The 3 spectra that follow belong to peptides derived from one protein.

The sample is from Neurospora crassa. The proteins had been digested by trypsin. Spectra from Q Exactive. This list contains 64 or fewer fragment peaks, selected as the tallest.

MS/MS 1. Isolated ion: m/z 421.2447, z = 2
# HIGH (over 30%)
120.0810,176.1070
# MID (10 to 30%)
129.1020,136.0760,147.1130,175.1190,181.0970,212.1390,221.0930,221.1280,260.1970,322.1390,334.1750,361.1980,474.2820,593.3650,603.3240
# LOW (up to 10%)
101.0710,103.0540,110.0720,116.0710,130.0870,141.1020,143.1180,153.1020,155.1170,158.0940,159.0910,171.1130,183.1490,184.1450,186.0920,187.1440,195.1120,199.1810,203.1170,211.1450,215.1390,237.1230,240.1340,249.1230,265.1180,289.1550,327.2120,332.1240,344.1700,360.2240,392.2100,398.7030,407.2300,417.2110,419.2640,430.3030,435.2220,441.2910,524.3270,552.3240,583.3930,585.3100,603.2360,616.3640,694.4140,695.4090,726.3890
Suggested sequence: FTYGLIK (99%)
Matched peaks: 147.1130 y1 | 260.1970 y2 | 430.3030 y4 | 593.3650 y5 | 694.4140 y6 | 249.1230 b2 | 129.1020 y1-H2O | 130.0870 y1-NH3 | 221.1280 a2 | 322.1390 int(TYG) | 334.1750 int(YGL) | 435.2220 int(TYGL) | 120.0810 imm F | 136.0760 imm Y

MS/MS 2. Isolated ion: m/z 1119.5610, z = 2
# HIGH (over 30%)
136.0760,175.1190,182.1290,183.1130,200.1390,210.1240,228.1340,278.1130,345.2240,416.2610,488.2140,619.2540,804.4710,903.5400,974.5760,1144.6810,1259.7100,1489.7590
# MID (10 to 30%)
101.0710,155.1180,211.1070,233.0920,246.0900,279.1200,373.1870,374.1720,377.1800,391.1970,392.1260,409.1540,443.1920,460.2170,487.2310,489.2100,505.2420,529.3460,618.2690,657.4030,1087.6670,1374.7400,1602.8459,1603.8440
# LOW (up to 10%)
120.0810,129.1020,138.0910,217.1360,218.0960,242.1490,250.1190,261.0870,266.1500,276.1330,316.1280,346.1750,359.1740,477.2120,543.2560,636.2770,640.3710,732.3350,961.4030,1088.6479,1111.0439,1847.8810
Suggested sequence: QVYNMLDDDGIAVFQLAGLR (99%)
Matched peaks: 175.1190 y1 | 345.2240 y3 | 416.2610 y4 | 529.3460 y5 | 657.4030 y6 | 804.4710 y7 | 903.5400 y8 | 974.5760 y9 | 1087.6670 y10 | 1144.6810 y11 | 1259.7100 y12 | 1374.7400 y13 | 1489.7590 y14 | 1602.8459 y15 | 228.1340 b2 | 391.1970 b3 | 505.2420 b4 | 636.2770 b5 | 640.3710 y6-NH3 | 210.1240 b2-H2O | 211.1070 b2-NH3 | 373.1870 b3-H2O | 374.1720 b3-NH3 | 487.2310 b4-H2O | 488.2140 b4-NH3 | 618.2690 b5-H2O | 619.2540 b5-NH3 | 732.3350 b6-NH3 | 961.4030 b8-H2O | 101.0710 a1 | 200.1390 a2 | 1111.0439 prec-NH3 2+ | 218.0960 int(NM-CO) | 242.1490 int(QL) | 246.0900 int(NM) | 250.1190 int(YN-CO) | 276.1330 int(FQ) | 278.1130 int(YN) | 359.1740 int(NML) | 377.1800 int(VYN) | 409.1540 int(YNM) | 120.0810 imm F | 136.0760 imm Y | 1603.8440 y15 isotope

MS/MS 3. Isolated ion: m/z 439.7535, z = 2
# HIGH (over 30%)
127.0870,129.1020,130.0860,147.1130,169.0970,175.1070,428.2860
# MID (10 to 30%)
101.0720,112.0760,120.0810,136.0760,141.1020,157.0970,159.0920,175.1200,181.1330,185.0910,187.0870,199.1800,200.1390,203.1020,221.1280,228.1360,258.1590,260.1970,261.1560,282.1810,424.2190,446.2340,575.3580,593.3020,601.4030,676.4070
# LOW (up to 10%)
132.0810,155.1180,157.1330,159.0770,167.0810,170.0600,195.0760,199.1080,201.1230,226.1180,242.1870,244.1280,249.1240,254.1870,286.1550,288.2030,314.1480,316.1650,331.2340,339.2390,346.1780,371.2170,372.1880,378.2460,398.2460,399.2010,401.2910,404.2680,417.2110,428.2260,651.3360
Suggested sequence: TTTFPAIK (99%)
Matched peaks: 147.1130 y1 | 260.1970 y2 | 331.2340 y3 | 428.2860 y4 | 575.3580 y5 | 676.4070 y6 | 203.1020 b2 | 129.1020 y1-H2O | 130.0860 y1-NH3 | 242.1870 y2-H2O | 185.0910 b2-H2O | 175.1070 a2 | 282.1810 int(PAI) | 316.1650 int(FPA) | 346.1780 int(TFP) | 417.2110 int(TFPA) | 120.0810 imm F

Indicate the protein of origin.
sphingolipid C(9)-methyltransferase (NCU07859, Q7SBV0).

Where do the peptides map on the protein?
TTTFPAIK (38-45), FTYGLIK (179-185), QVYNMLDDDGIAVFQLAGLR (354-373).

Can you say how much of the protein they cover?
Residues covered: 35; residues in the protein: 525; coverage: 7%.